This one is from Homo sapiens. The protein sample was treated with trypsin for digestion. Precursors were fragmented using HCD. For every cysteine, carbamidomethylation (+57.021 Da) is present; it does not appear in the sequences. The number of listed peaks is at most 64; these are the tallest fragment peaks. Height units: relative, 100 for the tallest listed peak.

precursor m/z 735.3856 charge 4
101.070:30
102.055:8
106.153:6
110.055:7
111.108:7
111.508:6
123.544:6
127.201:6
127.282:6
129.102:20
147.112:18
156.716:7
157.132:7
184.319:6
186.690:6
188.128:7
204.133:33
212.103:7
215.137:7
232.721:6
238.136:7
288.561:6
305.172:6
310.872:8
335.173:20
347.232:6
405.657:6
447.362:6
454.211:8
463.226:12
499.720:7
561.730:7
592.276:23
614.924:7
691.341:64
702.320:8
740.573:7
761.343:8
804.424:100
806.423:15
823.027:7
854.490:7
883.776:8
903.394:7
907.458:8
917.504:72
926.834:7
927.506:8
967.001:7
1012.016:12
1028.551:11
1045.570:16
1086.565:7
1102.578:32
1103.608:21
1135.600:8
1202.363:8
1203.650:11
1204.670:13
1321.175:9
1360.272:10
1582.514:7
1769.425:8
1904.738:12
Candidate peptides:
1) EQRERIPRADELNQTGQILVEQMGK (90%)
Mods: none
Chemical formula: C122H208N40O42S
Monoisotopic mass: 2937.5091 Da
Precursor error: +1.4 ppm
Backbone bonds with an ion: 11 of 24
Order not shown by the fragments: E1-Q14
Interpreted peaks:
mz,ion
804.42,y7
917.50,y8
691.34,y6
204.13,y2
1102.58,y10
101.07,imm. Q
592.28,y5
335.17,y3
129.10,y1-18
147.11,y1
1045.57,y9
463.23,y4
1203.65,y11
1028.55,y9-17
102.06,a1